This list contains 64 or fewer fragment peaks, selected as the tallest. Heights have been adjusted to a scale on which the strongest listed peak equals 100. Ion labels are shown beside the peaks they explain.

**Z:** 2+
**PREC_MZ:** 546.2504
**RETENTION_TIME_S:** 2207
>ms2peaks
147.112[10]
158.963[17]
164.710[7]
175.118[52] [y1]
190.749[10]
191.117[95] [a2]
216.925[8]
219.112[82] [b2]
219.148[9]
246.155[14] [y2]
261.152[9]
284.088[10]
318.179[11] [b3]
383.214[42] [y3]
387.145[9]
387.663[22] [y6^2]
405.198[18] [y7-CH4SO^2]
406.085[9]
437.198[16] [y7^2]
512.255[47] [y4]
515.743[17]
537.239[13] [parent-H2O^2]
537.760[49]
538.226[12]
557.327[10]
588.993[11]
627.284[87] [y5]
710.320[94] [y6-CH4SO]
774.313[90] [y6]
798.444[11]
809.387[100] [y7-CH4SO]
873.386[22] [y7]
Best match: AFVM[+15.9949]DEHAR
Estimated confidence: 99%
PTMs: oxidation on M4
Chemical formula: C46H70N14O15S
Precursor error: -0.3 ppm
Precursor neutral mass: 1090.486 Da
Termini: one end was not made by the enzyme
Residues whose order the peaks leave open: A1-F2

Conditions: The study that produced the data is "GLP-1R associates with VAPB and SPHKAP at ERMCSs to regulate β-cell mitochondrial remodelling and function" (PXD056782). Sample species: Rattus norvegicus. The study asks how the activated GLP-1 receptor in pancreatic beta cells links to mitochondrial remodelling. Anti-FLAG co-immunoprecipitates from rat INS-1 832/3 cells stably expressing SNAP/FLAG-tagged human GLP-1R were analysed by label-free LC-MS/MS to define receptor interactors under vehicle versus brief agonist stimulation. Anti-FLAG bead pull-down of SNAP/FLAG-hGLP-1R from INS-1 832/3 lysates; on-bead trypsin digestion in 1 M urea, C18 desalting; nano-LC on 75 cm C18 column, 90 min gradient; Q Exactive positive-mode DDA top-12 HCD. Recorded for this sample: material: beta cell line (insulinoma cells); extract: anti-FLAG co-immunoprecipitate, on-bead tryptic digest. The proteins had been digested by trypsin. Fragmentation was carried out by HCD, with Q Exactive as the instrument.